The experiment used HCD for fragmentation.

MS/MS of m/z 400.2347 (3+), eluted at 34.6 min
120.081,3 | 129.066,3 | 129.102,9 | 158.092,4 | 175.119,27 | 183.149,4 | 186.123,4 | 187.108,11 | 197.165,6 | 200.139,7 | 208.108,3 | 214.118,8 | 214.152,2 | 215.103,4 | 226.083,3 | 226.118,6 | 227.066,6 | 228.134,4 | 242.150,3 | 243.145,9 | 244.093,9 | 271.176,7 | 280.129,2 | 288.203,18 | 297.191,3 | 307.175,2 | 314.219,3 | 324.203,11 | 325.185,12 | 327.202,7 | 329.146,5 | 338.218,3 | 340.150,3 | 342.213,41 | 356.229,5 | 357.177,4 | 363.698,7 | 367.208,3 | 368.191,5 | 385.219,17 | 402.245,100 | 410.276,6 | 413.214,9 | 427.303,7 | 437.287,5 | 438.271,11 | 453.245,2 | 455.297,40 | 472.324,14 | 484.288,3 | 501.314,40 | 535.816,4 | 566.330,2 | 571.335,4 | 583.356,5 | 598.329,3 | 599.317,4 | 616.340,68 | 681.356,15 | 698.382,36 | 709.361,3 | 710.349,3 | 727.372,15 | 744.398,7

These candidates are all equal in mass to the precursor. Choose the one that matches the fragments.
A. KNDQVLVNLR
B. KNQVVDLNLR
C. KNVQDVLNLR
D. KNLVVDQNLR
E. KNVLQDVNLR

Answer E: KNVLQDVNLR. Matched ions (b and y): 6 for A, 4 for B, 5 for C, 7 for D and 11 for E.

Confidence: 99%
Annotation:
158.092,y1-NH3
175.119,y1
186.123,internal-NV-CO
187.108,internal-DV-CO
200.139,internal-NL-CO
214.118,internal-NV
215.103,internal-DV
226.118,b2-NH3
228.134,internal-NL
242.150,internal-LQ
243.145,b2
244.093,internal-QD
271.176,y2-NH3
288.203,y2
314.219,a3
324.203,b3-H2O
325.185,b3-NH3
327.202,internal-NVL
329.146,internal-DVN
342.213,b3
357.177,internal-LQD
363.698,y6-H2O++
385.219,y3-NH3
402.245,y3
427.303,a4
437.287,b4-H2O
438.271,b4-NH3
455.297,b4
484.288,y4-NH3
501.314,y4
566.330,b5-NH3
583.356,b5
598.329,y5-H2O
599.317,y5-NH3
616.340,y5
681.356,b6-NH3
698.382,b6
727.372,y6-NH3
744.398,y6